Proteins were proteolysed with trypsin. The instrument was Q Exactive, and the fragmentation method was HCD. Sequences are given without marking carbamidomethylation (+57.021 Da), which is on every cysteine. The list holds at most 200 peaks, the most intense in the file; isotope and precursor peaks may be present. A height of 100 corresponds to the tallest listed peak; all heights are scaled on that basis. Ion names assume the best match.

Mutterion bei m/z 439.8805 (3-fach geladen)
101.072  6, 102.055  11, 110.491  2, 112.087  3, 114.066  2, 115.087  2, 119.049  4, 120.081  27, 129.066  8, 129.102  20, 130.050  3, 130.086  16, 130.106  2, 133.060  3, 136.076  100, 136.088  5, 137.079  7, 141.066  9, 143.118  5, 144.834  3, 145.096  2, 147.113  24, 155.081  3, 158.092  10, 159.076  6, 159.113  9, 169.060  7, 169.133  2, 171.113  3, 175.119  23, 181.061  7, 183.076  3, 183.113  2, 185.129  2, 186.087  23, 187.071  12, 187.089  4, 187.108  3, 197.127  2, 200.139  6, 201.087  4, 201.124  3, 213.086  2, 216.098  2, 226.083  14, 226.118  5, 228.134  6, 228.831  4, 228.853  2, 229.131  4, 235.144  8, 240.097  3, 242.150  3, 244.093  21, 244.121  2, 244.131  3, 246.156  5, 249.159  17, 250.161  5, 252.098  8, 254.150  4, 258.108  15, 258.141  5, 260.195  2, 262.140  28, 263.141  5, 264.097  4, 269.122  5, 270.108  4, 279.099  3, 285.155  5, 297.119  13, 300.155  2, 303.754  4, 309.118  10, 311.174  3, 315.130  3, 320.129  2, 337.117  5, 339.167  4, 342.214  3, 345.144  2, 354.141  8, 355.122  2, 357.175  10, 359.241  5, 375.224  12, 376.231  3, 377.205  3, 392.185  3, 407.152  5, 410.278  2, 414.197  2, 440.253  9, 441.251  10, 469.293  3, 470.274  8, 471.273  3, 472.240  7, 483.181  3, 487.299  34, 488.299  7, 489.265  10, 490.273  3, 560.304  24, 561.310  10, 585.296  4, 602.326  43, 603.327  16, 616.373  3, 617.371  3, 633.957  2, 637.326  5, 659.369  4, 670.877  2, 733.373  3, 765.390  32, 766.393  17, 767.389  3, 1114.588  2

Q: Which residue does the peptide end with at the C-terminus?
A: Lysine (K)

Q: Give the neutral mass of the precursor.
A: From (m/z − 1.00728) × 3 we get 1316.620 Da.

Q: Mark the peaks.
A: 147.113 y1 +K | 262.140 y2 +D | 375.224 y3 +L | 489.265 y4 +N | 560.304 y5 +A | 659.369 y6 +V | 244.093 b2 +EN | 315.130 b3 +A | 129.102 y1-H2O | 130.086 y1-NH3 | 244.131 y2-H2O | 472.240 y4-NH3 | 226.083 b2-H2O | 297.119 b3-H2O | 354.141 b4-H2O | 355.122 b4-NH3 | 483.181 b5-H2O | 102.055 a1 | 216.098 a2 | 240.097 internal AGE-H2O | 258.108 internal AGE | 285.155 internal VAN | 414.197 internal ANLD | 130.106 y1-H2O 13C | 263.141 y2 13C | 376.231 y3 13C | 490.273 y4 13C | 561.310 y5 13C

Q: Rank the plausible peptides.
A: ENAGEASVANLDK (0.99)

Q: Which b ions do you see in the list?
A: b2 and b3.